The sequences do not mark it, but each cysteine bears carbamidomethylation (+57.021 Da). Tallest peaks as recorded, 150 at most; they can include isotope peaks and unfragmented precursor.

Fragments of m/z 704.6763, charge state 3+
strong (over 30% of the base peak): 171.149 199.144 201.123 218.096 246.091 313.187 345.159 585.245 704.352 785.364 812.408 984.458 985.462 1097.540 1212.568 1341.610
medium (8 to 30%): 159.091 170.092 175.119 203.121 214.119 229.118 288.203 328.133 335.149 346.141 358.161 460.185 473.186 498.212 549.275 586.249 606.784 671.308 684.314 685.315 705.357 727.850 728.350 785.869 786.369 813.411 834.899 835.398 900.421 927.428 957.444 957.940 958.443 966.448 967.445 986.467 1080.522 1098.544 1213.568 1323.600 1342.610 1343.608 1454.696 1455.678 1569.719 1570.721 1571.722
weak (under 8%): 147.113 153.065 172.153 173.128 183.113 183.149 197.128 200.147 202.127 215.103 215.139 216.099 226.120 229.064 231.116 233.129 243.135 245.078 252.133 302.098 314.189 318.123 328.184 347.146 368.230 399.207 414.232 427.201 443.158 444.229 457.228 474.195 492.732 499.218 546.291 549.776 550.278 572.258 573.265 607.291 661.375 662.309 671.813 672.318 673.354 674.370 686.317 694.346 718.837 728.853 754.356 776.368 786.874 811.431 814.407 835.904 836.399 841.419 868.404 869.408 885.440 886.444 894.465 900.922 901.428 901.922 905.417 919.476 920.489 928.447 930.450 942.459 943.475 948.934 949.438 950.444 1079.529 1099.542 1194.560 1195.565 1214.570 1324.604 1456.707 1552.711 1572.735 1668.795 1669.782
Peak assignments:
  175.119 y1
  335.149 y2
  498.212 y3
  585.245 y4
  684.314 y5
  812.408 y6
  927.428 y7
  984.458 y8
  492.732 y8++
  1097.540 y9
  549.275 y9++
  1212.568 y10
  606.784 y10++
  1341.610 y11
  671.308 y11++
  1454.696 y12
  727.850 y12++
  1569.719 y13
  785.364 y13++
  1668.795 y14
  834.899 y14++
  900.421 y15++
  957.444 y16++
  199.144 b2
  313.187 b3
  444.229 b4
  318.123 y2-NH3
  966.448 y8-H2O
  1079.529 y9-H2O
  1080.522 y9-NH3
  1194.560 y10-H2O
  1323.600 y11-H2O
  662.309 y11-H2O++
  948.934 y16-NH3++
  427.201 b4-NH3
  171.149 a2
  201.123 int(DI-CO)
  203.121 int(MV-CO)
  214.119 int(VN)
  215.103 int(VD)
  215.139 int(IE-CO)
  218.096 int(NM-CO)
  229.118 int(DI)
  231.116 int(MV)
  243.135 int(IE)
  245.078 int(ED)
  246.091 int(NM)
  345.159 int(VNM)
  346.141 int(MVD)
  358.161 int(DIE)
  414.232 int(LGDK)
  457.228 int(VDIE)
  460.185 int(NMVD)
  473.186 int(DIED)
  172.153 a2 isotope
  200.147 b2 isotope
  202.127 int(DI-CO) isotope
  314.189 b3 isotope
  347.146 int(MVD) isotope
  499.218 y3 isotope
  549.776 y9++ isotope
  550.278 y9++ 2nd isotope
  586.249 y4 isotope
  607.291 y10++ isotope
  671.813 y11++ isotope
  672.318 y11++ 2nd isotope
  685.315 y5 isotope
  686.317 y5 2nd isotope
  728.350 y12++ isotope
  728.853 y12++ 2nd isotope
  785.869 y13++ isotope
  786.369 y13++ 2nd isotope
  786.874 y13++ 3rd isotope
  813.411 y6 isotope
  814.407 y6 2nd isotope
  835.398 y14++ isotope
  835.904 y14++ 2nd isotope
  836.399 y14++ 3rd isotope
  900.922 y15++ isotope
  901.428 y15++ 2nd isotope
  901.922 y15++ 3rd isotope
  949.438 y16-NH3++ isotope
  957.940 y16++ isotope
  958.443 y16++ 2nd isotope
  967.445 y8-H2O isotope
  985.462 y8 isotope
  986.467 y8 2nd isotope
  1098.544 y9 isotope
  1099.542 y9 2nd isotope
  1213.568 y10 isotope
  1214.570 y10 2nd isotope
  1324.604 y11-H2O isotope
  1342.610 y11 isotope
  1343.608 y11 2nd isotope
  1570.721 y13 isotope
  1571.722 y13 2nd isotope
  1572.735 y13 3rd isotope
Rank 1: VVNMVDIEDLGDKVSYCR 99%
Calculated monoisotopic mass: 2111.0027 Da | Intensity explained: 82% | Backbone bonds with an ion: 16 of 17 | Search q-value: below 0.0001 | Observed mass: 2111.007 Da | Order not shown by the fragments: none

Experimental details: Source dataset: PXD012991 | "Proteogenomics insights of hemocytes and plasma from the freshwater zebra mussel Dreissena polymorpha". The sample derives from Dreissena polymorpha. Digestion enzyme: trypsin. Instrument of acquisition: Q Exactive.